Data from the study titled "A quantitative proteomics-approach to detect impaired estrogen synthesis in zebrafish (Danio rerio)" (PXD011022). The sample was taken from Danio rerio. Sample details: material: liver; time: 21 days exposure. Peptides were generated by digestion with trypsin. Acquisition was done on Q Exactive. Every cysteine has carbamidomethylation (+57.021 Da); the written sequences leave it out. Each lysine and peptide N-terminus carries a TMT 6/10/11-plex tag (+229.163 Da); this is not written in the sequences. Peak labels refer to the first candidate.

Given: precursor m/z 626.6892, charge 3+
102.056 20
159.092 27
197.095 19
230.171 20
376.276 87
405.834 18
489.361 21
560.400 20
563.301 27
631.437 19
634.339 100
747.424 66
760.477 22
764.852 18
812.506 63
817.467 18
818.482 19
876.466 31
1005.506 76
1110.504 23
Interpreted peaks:
376.276  y1 +K
489.361  y2 +I
560.400  y3 +A
631.437  y4 +A
760.477  y5 +E
563.301  b3 +GFE
634.339  b4 +A
747.424  b5 +L
876.466  b6 +E
1005.506  b7 +E
102.056  E immonium
230.171  tag ion
Match: GFEALEEIEAAIK (very strong, 99%)
PTMs: only the fixed ones
Chemical formula: C80[13C]8H142N16[15N]2O26
Calculated monoisotopic mass: 1877.0552 Da
Cleavages seen: 10 of 12
From protein: Poly [ADP-ribose] polymerase (parp3, Q7ZVB0)
Precursor neutral mass: 1877.046 Da
Residues the ladder does not order: G1-E3